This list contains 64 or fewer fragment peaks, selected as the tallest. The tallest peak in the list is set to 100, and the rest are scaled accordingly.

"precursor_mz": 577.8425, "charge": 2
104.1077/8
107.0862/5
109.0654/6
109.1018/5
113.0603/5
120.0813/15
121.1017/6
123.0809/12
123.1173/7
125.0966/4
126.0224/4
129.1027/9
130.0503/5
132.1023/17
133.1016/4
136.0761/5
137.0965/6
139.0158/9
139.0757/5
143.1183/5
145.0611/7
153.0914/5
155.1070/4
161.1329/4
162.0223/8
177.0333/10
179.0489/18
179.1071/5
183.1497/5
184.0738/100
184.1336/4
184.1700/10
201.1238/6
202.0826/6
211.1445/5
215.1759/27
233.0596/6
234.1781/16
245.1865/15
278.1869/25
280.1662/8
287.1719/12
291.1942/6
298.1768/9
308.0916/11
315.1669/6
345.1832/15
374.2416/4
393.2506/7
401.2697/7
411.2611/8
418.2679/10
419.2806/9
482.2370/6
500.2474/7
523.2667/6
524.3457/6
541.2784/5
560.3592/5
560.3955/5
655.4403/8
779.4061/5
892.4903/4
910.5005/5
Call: SGGIGQPLSLLL
Confidence: 99%
Modified residues: none
Molecular formula: C52H91N13O16
Matched intensity: 38%
From protein: Malate dehydrogenase, mitochondrial (Mdh2, P08249)
Observed mass: 1153.670 Da
Labelled peaks:
184.0738: b3-H2O
132.1023: y1
245.1865: y2
287.1719: a4
298.1768: internal-PLS
280.1662: internal-PLS-H2O
411.2611: internal-PLSL
655.4403: y6
500.2474: b6
145.0611: b2
315.1669: b4
482.2370: b6-H2O
524.3457: internal-PLSLL
202.0826: b3
910.5005: b10
779.4061: b9-H2O
892.4903: b10-H2O

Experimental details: The material is from Mus musculus. Note that the peptides were measured with no protease digestion. Fragmentation by HCD.